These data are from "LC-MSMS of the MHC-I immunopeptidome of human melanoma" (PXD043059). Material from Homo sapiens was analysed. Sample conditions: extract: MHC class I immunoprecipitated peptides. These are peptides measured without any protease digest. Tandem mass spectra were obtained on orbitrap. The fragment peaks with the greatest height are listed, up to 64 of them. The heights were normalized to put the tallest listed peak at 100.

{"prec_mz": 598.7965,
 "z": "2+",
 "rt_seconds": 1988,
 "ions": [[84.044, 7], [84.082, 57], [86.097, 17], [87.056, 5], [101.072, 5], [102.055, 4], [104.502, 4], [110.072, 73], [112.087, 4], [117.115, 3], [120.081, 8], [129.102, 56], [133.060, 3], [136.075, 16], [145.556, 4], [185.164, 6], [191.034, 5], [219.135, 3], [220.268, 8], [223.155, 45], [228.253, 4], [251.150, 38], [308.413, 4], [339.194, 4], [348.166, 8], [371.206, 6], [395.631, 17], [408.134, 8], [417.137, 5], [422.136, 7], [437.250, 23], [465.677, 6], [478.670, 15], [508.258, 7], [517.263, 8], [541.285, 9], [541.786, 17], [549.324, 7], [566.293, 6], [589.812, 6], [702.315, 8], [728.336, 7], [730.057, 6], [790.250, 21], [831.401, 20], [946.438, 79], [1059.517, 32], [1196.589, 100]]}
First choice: HLDQHEVRY (0.99)
PTMs: none
Chemical formula: C52H77N17O16
Mass error: +4.2 ppm
Intensity explained: 45%
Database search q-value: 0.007
Protein match: TBC1 domain family member 22A (TBC1D22A, Q8WUA7)
Residues: 406-414
Taxon: Homo sapiens
Annotated peaks: 84.04: immonium E-H2O; 86.10: immonium L/I; 101.07: immonium Q; 102.06: immonium E; 110.07: immonium H; 112.09: immonium R-NH3; 136.08: immonium Y; 223.16: a2; 251.15: b2; 348.17: b3-H2O; 437.25: y3; 508.26: b8++; 566.29: y4; 946.44: y7; 1059.52: y8